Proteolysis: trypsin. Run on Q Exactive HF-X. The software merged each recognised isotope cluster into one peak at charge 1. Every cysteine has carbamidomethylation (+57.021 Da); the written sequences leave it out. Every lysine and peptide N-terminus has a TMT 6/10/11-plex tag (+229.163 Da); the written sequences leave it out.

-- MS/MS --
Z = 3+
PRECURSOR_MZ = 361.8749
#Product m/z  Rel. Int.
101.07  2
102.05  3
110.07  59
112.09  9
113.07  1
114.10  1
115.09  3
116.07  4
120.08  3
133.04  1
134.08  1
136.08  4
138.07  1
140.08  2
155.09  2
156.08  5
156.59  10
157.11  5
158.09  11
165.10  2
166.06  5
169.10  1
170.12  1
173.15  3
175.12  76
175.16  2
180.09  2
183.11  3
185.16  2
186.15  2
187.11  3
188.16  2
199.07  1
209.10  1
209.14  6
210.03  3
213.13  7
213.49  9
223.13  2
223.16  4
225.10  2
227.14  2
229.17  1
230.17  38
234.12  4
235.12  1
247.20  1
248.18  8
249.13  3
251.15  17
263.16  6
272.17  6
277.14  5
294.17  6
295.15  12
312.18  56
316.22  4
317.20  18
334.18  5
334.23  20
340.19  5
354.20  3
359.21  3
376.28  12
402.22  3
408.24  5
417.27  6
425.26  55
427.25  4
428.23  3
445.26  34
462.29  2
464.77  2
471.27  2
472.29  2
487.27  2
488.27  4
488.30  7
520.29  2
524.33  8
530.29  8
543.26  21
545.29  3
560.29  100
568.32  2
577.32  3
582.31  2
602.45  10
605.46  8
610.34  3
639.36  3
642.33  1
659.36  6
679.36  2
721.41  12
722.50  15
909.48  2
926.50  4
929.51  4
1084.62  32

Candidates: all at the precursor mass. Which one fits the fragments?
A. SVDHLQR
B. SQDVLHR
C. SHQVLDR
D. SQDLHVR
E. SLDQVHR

Answer: B, SQDVLHR. Per candidate, the matched b and y ions number 2 for A, 11 for B, 3 for C, 6 for D and 4 for E.

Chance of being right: 0.99
Annotation: y1 +R 175.12 | y2 +H 312.18 | y2²⁺ 156.59 | y3 +L 425.26 | y3²⁺ 213.13 | y4 +V 524.33 | y5 +D 639.36 | b1 +S 317.20 | b2 +Q 445.26 | b3 +D 560.29 | b4 +V 659.36 | y1-H2O 157.11 | y1-NH3 158.09 | y2-H2O 294.17 | y2-NH3 295.15 | y3-NH3 408.24 | b2-H2O 427.25 | b2-NH3 428.23 | b3-NH3 543.26 | b4-NH3 642.33 | a2 417.27 | imm Q 101.07 | imm H 110.07 | imm R-NH3 112.09 | intact tag 230.17